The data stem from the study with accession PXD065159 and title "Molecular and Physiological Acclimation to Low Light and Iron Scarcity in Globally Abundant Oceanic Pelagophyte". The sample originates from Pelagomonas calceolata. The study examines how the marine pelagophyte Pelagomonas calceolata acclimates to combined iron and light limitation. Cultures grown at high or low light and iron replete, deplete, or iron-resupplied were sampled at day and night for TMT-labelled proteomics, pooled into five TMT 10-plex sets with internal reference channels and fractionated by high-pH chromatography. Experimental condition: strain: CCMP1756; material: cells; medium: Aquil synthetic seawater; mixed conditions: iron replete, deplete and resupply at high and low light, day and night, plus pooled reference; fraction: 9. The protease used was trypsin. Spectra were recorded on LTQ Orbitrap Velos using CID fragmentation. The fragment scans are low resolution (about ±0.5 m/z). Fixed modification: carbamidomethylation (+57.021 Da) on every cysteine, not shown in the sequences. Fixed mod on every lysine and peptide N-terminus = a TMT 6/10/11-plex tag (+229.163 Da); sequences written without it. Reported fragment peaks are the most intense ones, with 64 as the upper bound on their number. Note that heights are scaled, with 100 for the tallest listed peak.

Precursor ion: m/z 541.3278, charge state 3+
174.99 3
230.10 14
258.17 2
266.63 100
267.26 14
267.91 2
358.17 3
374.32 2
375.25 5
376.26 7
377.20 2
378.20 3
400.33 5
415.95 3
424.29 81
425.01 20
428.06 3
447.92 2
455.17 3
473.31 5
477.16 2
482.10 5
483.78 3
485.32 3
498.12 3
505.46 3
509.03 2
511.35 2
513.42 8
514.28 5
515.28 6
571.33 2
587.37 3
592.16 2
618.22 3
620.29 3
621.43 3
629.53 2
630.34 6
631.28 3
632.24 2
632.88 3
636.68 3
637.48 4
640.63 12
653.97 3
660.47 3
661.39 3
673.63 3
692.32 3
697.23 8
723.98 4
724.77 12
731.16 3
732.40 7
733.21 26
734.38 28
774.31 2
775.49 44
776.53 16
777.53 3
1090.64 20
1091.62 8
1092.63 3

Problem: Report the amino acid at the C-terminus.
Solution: R, that is, arginine.

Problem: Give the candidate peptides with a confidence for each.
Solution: LGIFDSLDKR
Confidence: 0.99
Not ruled out: n/a

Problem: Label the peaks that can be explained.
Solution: 266.63 is y2^2; 424.29 is y5^2; 775.49 is b5; 1090.64 is b8; 776.53 is b5+i; 640.63 is y9^2; 724.77 is b9^2; 1091.62 is b8+i; 513.42 is b3; 400.33 is b2; 660.47 is b4; 485.32 is a3; 629.53 is y3-H2O